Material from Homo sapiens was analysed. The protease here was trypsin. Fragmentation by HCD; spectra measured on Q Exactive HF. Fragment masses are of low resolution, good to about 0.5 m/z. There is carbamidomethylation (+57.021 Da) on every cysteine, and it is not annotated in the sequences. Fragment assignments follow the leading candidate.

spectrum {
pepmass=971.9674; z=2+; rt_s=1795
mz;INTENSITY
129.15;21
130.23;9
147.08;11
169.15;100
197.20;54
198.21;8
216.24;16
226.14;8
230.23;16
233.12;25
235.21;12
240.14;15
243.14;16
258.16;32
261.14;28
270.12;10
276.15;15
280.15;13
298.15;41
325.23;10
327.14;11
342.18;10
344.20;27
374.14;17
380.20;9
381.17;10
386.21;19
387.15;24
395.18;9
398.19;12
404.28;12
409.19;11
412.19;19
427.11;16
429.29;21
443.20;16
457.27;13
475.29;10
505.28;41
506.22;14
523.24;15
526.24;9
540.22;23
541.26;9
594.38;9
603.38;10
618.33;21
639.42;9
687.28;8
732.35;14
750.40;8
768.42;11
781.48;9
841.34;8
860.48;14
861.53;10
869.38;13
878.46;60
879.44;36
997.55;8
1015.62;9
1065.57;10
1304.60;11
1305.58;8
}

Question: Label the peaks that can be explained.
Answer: a2 at 169.15; y7 at 878.46; b2 at 197.20; y4 at 505.28; b3 at 298.15; y7 13C at 879.44; y2-H2O at 258.16; y3-NH3 at 387.15; b5 at 540.22; y1-H2O at 129.15; y5 at 618.33; y3-H2O at 386.21; b4 at 412.19; y2 at 276.15; b5-NH3 at 523.24; y7-H2O at 860.48; y4 13C at 506.22; b3-H2O at 280.15; y3 at 404.28; y1 at 147.08; b7 at 768.42; y10 at 1304.60; b9 at 1065.57; a3 at 270.12; y7-H2O 13C at 861.53; b6 at 639.42; y8 at 1015.62; b4-NH3 at 395.18; y6 at 781.48; b5 13C at 541.26; y10 13C at 1305.58; b7-H2O at 750.40; y8-H2O at 997.55

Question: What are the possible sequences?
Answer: PVTNQVECHPYLTQEK
Estimated confidence: 0.99
Not ruled out: nothing close

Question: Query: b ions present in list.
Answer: b2, b3, b4, b5, b6, b7 and b9.

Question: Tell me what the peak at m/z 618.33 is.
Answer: The signal at m/z 618.33 is annotated y5: the last 5 residues (LTQEK), charge 1+.